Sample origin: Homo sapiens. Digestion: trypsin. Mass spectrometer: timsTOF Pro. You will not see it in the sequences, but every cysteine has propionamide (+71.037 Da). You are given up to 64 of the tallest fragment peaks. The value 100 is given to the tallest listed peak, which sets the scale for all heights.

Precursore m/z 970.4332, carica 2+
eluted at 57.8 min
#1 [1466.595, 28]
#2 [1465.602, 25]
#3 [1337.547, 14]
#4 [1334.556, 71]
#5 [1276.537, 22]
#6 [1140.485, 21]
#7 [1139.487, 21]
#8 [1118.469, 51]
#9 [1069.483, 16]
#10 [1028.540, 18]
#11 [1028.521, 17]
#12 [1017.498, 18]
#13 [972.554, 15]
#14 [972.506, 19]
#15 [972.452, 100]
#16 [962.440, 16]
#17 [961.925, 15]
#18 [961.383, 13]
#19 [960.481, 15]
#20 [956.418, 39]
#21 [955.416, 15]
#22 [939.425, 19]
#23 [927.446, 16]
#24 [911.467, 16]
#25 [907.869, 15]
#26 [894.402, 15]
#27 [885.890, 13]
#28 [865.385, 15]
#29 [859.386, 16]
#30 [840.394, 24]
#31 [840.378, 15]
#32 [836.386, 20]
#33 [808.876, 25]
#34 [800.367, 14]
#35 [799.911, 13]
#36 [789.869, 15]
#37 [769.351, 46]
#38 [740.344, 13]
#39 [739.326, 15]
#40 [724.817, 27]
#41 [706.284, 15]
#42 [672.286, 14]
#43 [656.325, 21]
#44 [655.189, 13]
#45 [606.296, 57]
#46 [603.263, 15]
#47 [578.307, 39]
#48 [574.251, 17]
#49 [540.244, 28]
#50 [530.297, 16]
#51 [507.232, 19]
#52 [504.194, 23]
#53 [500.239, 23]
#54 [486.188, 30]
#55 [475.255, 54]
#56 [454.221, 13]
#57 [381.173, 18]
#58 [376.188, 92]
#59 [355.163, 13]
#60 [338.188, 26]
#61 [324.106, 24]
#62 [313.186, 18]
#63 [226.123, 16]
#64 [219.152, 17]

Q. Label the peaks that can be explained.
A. 338.19 y2 | 540.24 y4 | 769.35 y6 | 840.38 y7 | 955.42 y8 | 1118.47 y9 | 1334.56 y11 | 1465.60 y12 | 376.19 b3 | 475.26 b4 | 606.30 b5 | 219.15 a2 | 578.31 a5 | 961.93 prec-17^2 | 1466.60 y12 13C

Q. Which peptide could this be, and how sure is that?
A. FVEVMSEYN(+0.98)ATQSDYR (99%)

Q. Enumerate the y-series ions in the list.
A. y2, y4, y6, y7, y8, y9, y11 and y12.

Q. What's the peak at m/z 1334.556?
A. The identity of the m/z 1334.556 peak is y11: the last 11 residues (SEYNATQSDYR), charge 1+.

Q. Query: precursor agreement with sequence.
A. Expected m/z 970.4226; deviation +11.0 ppm.

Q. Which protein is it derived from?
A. Syntaxin-1A (STX1A, Q16623), residues 127 to 142.